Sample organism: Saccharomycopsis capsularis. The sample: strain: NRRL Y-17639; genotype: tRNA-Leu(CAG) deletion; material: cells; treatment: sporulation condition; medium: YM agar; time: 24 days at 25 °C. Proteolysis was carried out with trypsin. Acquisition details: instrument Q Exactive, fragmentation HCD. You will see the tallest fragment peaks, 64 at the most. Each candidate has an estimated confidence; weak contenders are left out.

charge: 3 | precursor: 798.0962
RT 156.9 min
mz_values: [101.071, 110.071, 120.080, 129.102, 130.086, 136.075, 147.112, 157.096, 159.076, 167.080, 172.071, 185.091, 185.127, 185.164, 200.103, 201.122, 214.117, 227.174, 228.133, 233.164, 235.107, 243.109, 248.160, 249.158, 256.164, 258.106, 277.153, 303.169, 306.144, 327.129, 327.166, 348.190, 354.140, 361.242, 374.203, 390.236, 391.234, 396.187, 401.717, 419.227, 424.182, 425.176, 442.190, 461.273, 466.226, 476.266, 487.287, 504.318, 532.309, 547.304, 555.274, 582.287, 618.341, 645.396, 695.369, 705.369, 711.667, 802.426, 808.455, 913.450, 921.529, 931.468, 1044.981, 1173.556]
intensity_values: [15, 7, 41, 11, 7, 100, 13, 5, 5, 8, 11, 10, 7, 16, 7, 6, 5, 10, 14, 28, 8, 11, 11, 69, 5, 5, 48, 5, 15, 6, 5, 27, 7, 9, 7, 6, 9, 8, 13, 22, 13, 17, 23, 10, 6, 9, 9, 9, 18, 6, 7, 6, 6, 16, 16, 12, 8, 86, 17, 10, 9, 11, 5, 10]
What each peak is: y1 +K (147.112) | y6 (618.341) | y7 +S (705.369) | y8 +P (802.426) | y8++ (401.717) | y9 +E (931.468) | y12 +GNA (1173.556) | b2 +YL (277.153) | b3 +A (348.190) | b4 +A (419.227) | b5 +Y (582.287) | b6 +L (695.369) | b7 +L (808.455) | b8 +L (921.529) | y1-H2O (129.102) | y1-NH3 (130.086) | y9-H2O (913.450) | a2 (249.158) | a4 (391.234) | int. PS-CO (157.096) | int. PS-H2O (167.080) | int. GN (172.071) | int. PS (185.091) | int. LA (185.127) | int. QA (200.103) | int. LL (227.174) | int. VQ (228.133) | int. AY (235.107) | int. AGN (243.109) | int. LAA (256.164) | int. AAY (306.144) | int. YLL (390.236) | int. AYLL (461.273) | immonium Q (101.071) | immonium Y (136.075)
Best match: YLAAYLLLVQAGNAEPSVADVSK [secure]
Mods: none; Mass error: -0.8 ppm; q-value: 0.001; Neutral mass: 2391.267 Da